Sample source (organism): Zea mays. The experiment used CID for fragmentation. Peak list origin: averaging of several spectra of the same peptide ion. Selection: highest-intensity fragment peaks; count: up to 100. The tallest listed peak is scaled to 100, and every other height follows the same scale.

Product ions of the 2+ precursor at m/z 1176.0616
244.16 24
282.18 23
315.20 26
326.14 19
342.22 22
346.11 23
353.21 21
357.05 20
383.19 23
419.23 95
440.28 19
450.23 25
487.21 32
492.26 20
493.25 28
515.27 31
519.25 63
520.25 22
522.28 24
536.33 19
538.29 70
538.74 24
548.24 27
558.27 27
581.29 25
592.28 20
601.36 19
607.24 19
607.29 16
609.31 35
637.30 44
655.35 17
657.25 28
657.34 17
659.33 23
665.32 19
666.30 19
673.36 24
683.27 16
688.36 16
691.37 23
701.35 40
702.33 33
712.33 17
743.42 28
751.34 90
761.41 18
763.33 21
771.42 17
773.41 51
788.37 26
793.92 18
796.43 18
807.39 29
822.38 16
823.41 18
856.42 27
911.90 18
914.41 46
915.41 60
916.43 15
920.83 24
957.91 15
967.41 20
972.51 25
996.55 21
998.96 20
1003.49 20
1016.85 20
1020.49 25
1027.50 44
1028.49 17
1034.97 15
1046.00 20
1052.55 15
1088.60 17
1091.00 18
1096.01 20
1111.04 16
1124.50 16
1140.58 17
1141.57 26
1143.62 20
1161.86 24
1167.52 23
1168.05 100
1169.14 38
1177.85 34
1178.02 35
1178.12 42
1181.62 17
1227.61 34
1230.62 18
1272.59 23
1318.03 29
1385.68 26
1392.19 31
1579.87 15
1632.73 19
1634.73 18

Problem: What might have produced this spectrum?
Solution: GLNAYSISC(cam)GTSLLYNSMFPR, probability 99%

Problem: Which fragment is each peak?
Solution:
- y3, 419.23
- b5, 519.25
- b5 isotope, 520.25
- y5, 637.30
- b7-H2O, 701.35
- b7-NH3, 702.33
- y6, 751.34
- y7, 914.41
- y8, 1027.50
- y8 isotope, 1028.49
- y19++, 1091.00
- b11, 1124.50
- y9, 1140.58
- precursor-NH3++, 1167.52
- y10, 1227.61
- y12, 1385.68
- y14, 1632.73

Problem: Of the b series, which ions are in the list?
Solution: b5 and b11.